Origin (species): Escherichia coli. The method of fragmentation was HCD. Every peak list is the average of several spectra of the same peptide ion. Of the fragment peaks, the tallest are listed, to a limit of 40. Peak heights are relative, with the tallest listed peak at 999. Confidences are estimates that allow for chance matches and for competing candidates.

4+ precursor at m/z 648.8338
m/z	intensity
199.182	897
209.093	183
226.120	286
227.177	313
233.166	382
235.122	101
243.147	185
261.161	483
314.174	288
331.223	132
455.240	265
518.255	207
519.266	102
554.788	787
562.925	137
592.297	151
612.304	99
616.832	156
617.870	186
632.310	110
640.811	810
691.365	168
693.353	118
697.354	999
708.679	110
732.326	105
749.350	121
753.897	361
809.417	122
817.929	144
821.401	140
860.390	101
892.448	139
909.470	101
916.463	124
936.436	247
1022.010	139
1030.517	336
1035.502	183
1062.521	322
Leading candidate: ILNKPMNM(ox)QLLGDAQPHTGGERR - weak or ILNKPM(ox)NMQLLGDAQPHTGGERR - weak
Same sequence; the site is what is uncertain.
From protein: ATP-dependent RNA helicase DeaD (deaD, P0A9P6)
Protein positions: 550-572
Peak identities (top candidate): y2 331.223 | y8 909.470 | y8 2+ 455.240 | y9 2+ 519.266 | y10 2+ 554.788 | y11 2+ 612.304 | y12 2+ 640.811 | y13 2+ 697.354 | y14 2+ 753.897 | y15 2+ 817.929 | y19 2+ 1062.521 | y19 3+ 708.679 | y21 4+ 592.297 | b2 227.177 | y8-NH3 892.448 | y15-NH3 2+ 809.417 | y19-CH4SO 2+ 1030.517 | a2 199.182 | int. QP 226.120 | int. PH 235.122 | int. NK 243.147